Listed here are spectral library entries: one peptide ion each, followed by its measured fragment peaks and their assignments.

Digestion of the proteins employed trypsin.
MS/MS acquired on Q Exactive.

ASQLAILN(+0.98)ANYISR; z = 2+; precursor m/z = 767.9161
  110.072,293
  120.081,1000
  129.102,320
  130.086,175
  136.076,605 [immonium Y]
  141.066,87 [b2-H2O+]
  147.113,254
  157.133,197
  158.092,98 [y1-NH3+]
  159.076,93 [b2+]
  171.113,103
  173.092,98
  175.119,336 [y1+]
  176.107,104
  185.128,188
  185.165,79
  187.072,88
  197.129,84
  201.123,86
  204.135,86
  214.155,91
  215.138,97
  216.098,141
  221.128,123
  223.107,159
  229.119,79
  231.113,341
  235.107,184
  242.150,232
  246.182,81
  249.123,119
  249.159,158
  262.151,92 [y2+]
  263.104,163
  269.124,198 [b3-H2O+]
  287.135,316 [b3+]
  302.150,469
  313.187,124 [internal QLA]
  320.160,157
  329.179,107 [internal SQL]
  382.210,120 [b4-H2O+]
  400.219,212 [b4+]
  453.243,89 [b5-H2O+]
  471.255,218 [b5+]
  488.318,151
  543.284,103
  584.337,88 [b6+]
  595.798,87
  603.351,105
  652.339,91 [y5+]
  723.380,495 [y6+]
  822.409,100
  838.405,637 [y7+]
  888.478,247
  951.490,681 [y8+]
  975.509,483
  1064.579,354 [y9+]
  1086.537,156
  1103.566,274
  1135.612,299 [y10+]
  1190.591,118
  1216.647,90
  1248.706,102
  1249.683,81
Estimated confidence: confident, 99%

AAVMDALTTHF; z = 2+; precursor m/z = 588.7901
  84.045,92
  84.081,112
  86.097,1000 [immonium L/I]
  101.071,87
  102.055,52
  104.053,256 [immonium M]
  110.072,596 [immonium H]
  115.087,422 [a2+]
  120.081,280 [immonium F]
  129.102,161
  130.087,53
  136.076,130
  138.066,47
  143.081,691 [b2+]
  143.118,225 [internal AV-CO]
  147.112,105
  155.118,295
  157.133,70 [internal AL-CO]
  159.091,60
  171.113,146 [internal AV]
  173.128,55
  175.119,166
  183.149,49
  185.092,56
  185.128,64 [internal AL]
  185.165,147
  187.072,58 [internal DA]
  187.144,141 [internal LT-CO]
  197.128,427 [internal LT-H2O]
  201.124,55
  203.121,353 [internal VM-CO]
  213.160,60
  215.138,62 [internal LT]
  231.116,83 [internal VM]
  233.165,51
  239.113,222 [internal TH]
  242.150,686 [b3+]
  247.074,104 [internal MD]
  285.134,106 [y2-H2O+]
  300.156,49 [internal DAL]
  303.145,766 [y2+]
  318.111,129 [internal MDA]
  329.145,46
  340.160,62 [internal TTH]
  346.143,118 [internal VMD]
  371.240,48
  383.192,50
  404.192,274 [y3+]
  430.241,64
  484.242,49
  496.288,47
  505.239,270 [y4+]
  569.270,51
  583.314,43
  611.315,45
  618.324,148 [y5+]
  639.308,68
  689.362,233 [y6+]
  700.306,44
  742.348,45
  770.343,50
  804.388,426 [y7+]
  935.428,253 [y8+]
  1034.489,50 [y9+]
Estimated confidence: confident, 99%

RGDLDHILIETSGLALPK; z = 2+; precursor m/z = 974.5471
  147.113,156 [y1+]
  157.133,56
  175.119,49
  187.072,46
  213.087,29
  226.155,193 [y2-H2O+]
  244.165,1000 [y2+]
  258.108,136
  329.153,143 [b3+]
  341.217,46
  347.667,30
  357.249,143 [y3+]
  404.210,81
  428.286,61 [y4+]
  460.754,99
  512.197,30
  517.292,71 [b9++]
  517.796,79 [b9++ M+1]
  557.268,508 [b5+]
  581.812,135 [b10++]
  623.334,99 [b11-H2O++]
  632.340,89 [b11++]
  632.837,98 [b11++ M+1]
  642.301,27
  657.841,44
  658.342,55
  666.849,49 [b12-H2O++]
  694.320,94 [b6+]
  695.358,563 [b13-H2O++]
  704.364,374 [b13++]
  746.912,110
  747.409,155
  760.906,312 [b14++]
  765.425,51
  779.410,28 [a7+]
  786.468,51 [y8+]
  796.425,404 [b15++]
  807.409,123 [b7+]
  840.830,71
  852.965,61 [b16++]
  853.470,133
  920.495,115 [b8+]
  966.033,89 [precursor-NH3++]
  1005.581,29 [a9+]
  1033.582,160 [b9+]
  1045.521,49
  1046.533,67
  1159.603,56
  1162.613,120 [b10+]
  1306.661,107
  1307.698,50
  1391.820,80 [y13+]
  1407.714,42 [b13+]
  1506.672,211
  1507.676,218
  1508.654,111
  1520.816,30 [b14+]
  1591.846,137 [b15+]
  1592.834,153
  1676.937,199 [a16+]
  1677.935,228 [a16+ M+1]
  1688.904,27
  1704.928,336 [b16+]
  1705.923,392 [b16+ M+1]
Estimated confidence: confident, 99%

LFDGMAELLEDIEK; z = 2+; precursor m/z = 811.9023
  120.081,925 [immonium F]
  129.103,109 [y1-H2O+]
  147.113,126 [y1+]
  171.113,84
  175.119,103
  181.097,44
  199.107,74
  201.087,111 [internal AE]
  215.138,40 [internal EL-CO]
  217.097,46
  233.165,1000 [a2+]
  235.108,103 [internal FD-CO]
  243.134,143 [internal EL]
  258.144,128 [y2-H2O+]
  261.160,220 [b2+]
  263.102,44 [internal FD]
  271.180,122
  276.155,151 [y2+]
  288.203,258
  299.175,133
  304.095,182 [internal DGM]
  314.172,115 [internal AEL]
  320.124,213 [internal FDG]
  328.166,40
  330.179,39
  357.156,37
  358.161,156 [internal LED]
  375.129,44
  375.169,80
  376.185,142 [b3+]
  389.238,141 [y3+]
  433.207,39 [b4+]
  443.250,36
  445.214,38 [internal MAEL]
  461.206,143
  471.243,122 [internal LLED]
  488.255,153
  490.264,41
  504.182,43
  504.266,264 [y4+]
  574.286,36
  589.331,117
  599.249,36
  600.292,96
  617.263,131
  633.311,248 [y5+]
  638.351,36
  671.325,84
  702.416,92
  746.397,216 [y6+]
  815.493,124
  859.487,252
  930.527,114
  988.521,236 [y8+]
  1007.618,83
  1059.555,428 [y9+]
  1077.596,105
  1178.642,46
  1191.599,47
  1247.615,224 [y11+]
  1275.700,322
  1276.691,326
  1362.645,420 [y12+]
  1509.712,37 [y13+]
Estimated confidence: confident, 99%